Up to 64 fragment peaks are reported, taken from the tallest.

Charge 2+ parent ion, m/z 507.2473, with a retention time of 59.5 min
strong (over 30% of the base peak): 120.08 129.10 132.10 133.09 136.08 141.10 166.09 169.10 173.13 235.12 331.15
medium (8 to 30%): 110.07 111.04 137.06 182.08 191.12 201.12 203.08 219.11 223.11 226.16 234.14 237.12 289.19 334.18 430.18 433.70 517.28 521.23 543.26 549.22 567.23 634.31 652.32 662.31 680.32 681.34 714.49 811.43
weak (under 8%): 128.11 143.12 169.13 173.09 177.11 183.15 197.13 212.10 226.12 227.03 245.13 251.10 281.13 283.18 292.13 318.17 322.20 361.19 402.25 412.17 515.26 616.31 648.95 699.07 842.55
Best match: HPNSMIPAF
Est. probability: 99%
Not ruled out: none
Mass error: +0.0 ppm; Explained intensity: 34%; Bonds covered: 5 of 8; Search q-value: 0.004
Fragment annotation: y_1 166.09, y_2 237.12, y_3 334.18, b_2 235.12, b_5 567.23, b_6 680.32, y_2-H2O 219.11, b_3-H2O 331.15, b_5-H2O 549.22, b_6-H2O 662.31, a_6 652.32, int(PNSM) 430.18, int(PNSMI) 543.26, Imm-H 110.07, Imm-F 120.08

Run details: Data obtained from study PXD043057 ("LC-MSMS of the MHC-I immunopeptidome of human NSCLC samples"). This one is from Homo sapiens. Recorded for this sample: material: lung tumor tissue; clinical group: non-small cell lung carcinoma; extract: MHC class I immunoprecipitation (W6/32), eluted peptides. Take into account that no protease digestion was applied to these peptides. Instrument | orbitrap.